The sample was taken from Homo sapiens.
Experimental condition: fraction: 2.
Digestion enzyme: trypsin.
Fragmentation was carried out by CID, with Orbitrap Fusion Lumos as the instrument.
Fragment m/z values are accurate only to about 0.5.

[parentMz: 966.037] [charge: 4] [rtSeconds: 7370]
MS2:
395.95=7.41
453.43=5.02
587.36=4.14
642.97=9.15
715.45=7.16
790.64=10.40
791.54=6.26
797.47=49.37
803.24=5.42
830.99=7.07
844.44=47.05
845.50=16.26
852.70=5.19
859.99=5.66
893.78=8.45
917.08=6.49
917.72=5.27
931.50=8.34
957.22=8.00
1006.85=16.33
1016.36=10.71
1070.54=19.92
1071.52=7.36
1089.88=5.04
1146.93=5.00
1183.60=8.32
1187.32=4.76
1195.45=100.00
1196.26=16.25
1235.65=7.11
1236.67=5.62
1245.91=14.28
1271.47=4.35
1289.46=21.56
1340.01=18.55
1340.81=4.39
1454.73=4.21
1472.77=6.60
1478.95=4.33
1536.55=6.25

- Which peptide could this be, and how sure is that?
  (+229.16)-VEEQEPELTSTPNFVVEVIK(+229.16)NDDGK(+229.16)K(+229.16)
Assignment confidence: 99%

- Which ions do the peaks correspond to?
  * 395.95 = y3^2
* 453.43 = y4^2
* 587.36 = b3
* 642.97 = b9^2
* 715.45 = b4
* 790.64 = y3
* 791.54 = y3 M+1
* 797.47 = y15^3
* 803.24 = y8^2
* 830.99 = y16^3
* 844.44 = b5
* 845.50 = b5 M+1
* 852.70 = y9^2
* 859.99 = y17^3
* 893.78 = y18^3
* 917.08 = y10^2
* 931.50 = y19^3
* 1006.85 = y21^3
* 1016.36 = y12^2
* 1070.54 = b7
* 1071.52 = b7 M+1
* 1089.88 = y13^2
* 1146.93 = y14^2
* 1183.60 = b8
* 1195.45 = y15^2
* 1245.91 = y16^2
* 1289.46 = y17^2
* 1340.01 = y18^2
* 1454.73 = b11-H2O
* 1472.77 = b11
* 1478.95 = b22^2
* 1536.55 = b23^2

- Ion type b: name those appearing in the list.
  b3, b4, b5, b7, b8, b9, b11, b22 and b23.

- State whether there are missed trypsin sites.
  n = 2; after K20 and K25.

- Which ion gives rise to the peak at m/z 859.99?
  m/z 859.99 is labelled y17^3, which refers to the last 17 residues (STPNFVVEVIKNDDGKK), charge 3+.